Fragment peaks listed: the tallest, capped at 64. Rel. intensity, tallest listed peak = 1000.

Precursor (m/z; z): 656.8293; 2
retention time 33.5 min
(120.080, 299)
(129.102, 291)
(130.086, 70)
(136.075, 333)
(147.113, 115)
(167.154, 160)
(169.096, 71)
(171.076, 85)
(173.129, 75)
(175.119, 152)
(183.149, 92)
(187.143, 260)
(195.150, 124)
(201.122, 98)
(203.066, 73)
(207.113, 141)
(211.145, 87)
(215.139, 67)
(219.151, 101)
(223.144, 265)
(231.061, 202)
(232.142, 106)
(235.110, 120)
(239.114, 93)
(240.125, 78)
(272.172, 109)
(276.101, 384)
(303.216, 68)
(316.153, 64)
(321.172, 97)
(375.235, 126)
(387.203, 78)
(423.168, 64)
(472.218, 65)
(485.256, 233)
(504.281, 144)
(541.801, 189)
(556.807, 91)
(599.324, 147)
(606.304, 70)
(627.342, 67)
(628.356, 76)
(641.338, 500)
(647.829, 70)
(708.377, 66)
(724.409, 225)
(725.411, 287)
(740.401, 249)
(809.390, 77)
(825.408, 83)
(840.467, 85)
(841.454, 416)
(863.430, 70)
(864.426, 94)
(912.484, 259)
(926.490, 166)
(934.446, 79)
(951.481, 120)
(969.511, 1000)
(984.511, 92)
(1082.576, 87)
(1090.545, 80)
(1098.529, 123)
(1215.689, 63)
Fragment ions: 175.12 [y1+]; 375.24 [y3+]; 504.28 [y4+]; 641.34 [y5+]; 740.40 [y6+]; 841.45 [y7+]; 912.48 [y8+]; 969.51 [y9+]; 485.26 [y9++]; 1082.58 [y10+]; 541.80 [y10++]; 599.32 [y11++]; 231.06 [b2+]; 809.39 [b8+]; 203.07 [a2+]; 316.15 [a3+]; 647.83 [precursor-H2O++]; 173.13 [TV-CO internal]; 201.12 [TV internal]
Match: N(+0.98)DIGATVHELSR (near certain)
PTMs: deamidation on N1 | Protein: Phenylalanine-4-hydroxylase (Pah, P16331) | Location: 100-111 | Protein's organism: Mus musculus | Measured neutral mass: 1311.644 Da | Residues the ladder does not order: L10-S11

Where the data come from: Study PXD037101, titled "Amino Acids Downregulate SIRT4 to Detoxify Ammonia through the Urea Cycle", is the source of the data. Sample origin: Mus musculus. Conditions of this sample: material: liver; extract: carbamyl-lysine peptide immunoenrichment. Digestion enzyme: trypsin. Which instrument and fragmentation? Orbitrap Fusion Lumos and HCD.